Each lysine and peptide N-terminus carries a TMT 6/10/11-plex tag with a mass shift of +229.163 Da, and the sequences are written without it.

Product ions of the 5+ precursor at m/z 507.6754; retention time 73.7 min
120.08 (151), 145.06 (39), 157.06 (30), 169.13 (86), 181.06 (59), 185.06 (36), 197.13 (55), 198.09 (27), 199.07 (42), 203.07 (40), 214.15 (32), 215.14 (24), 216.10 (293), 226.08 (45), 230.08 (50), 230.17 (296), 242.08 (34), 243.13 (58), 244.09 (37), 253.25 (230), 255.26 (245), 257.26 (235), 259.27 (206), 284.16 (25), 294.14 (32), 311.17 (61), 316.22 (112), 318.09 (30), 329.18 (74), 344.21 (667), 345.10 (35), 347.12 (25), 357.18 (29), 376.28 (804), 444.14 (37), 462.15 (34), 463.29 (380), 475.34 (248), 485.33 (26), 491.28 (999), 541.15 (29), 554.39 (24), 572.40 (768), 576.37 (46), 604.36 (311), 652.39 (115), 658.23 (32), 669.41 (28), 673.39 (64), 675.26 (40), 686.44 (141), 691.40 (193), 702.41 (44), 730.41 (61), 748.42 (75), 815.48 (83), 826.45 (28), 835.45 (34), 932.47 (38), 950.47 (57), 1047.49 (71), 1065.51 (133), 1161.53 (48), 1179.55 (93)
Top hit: NFLSGSDDNVISQIENPVK 99%
Modifications: only the fixed ones
Monoisotopic mass: 2533.3430 Da
Mass error: -0.9 ppm
Intensity explained: 82%
Bonds covered: 14 of 18
Order not fixed by the main ion series: V10-I14
Fragment assignments:
* 120.08 = imm F
* 145.06 = internal SG
* 169.13 = internal PV-CO
* 185.06 = internal SD-H2O
* 197.13 = internal PV
* 198.09 = internal SQ-H2O
* 203.07 = internal SD
* 215.14 = internal IE-CO
* 216.10 = internal SQ
* 226.08 = internal EN-H2O
* 230.08 = internal DN
* 230.17 = whole tag
* 243.13 = internal IE
* 244.09 = internal EN
* 311.17 = internal NPV
* 316.22 = a1
* 318.09 = internal SDD
* 329.18 = internal ISQ
* 344.21 = b1
* 345.10 = internal DDN
* 347.12 = internal SGSD
* 357.18 = internal IEN
* 376.28 = y1
* 463.29 = a2
* 475.34 = y2
* 491.28 = b2
* 554.39 = y3-H2O
* 572.40 = y3
* 576.37 = a3
* 604.36 = b3
* 669.41 = y4-NH3
* 673.39 = b4-H2O
* 686.44 = y4
* 691.40 = b4
* 730.41 = b5-H2O
* 748.42 = b5
* 815.48 = y5
* 835.45 = b6
* 932.47 = b7-H2O
* 950.47 = b7
* 1047.49 = b8-H2O
* 1065.51 = b8
* 1161.53 = b9-H2O
* 1179.55 = b9

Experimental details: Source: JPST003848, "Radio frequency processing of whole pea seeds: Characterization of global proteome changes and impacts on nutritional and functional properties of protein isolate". Source species: Lathyrus oleraceus subsp. oleraceus. Sample conditions: material: seed protein isolate. Proteins were digested with trypsin. The instrument was Q Exactive.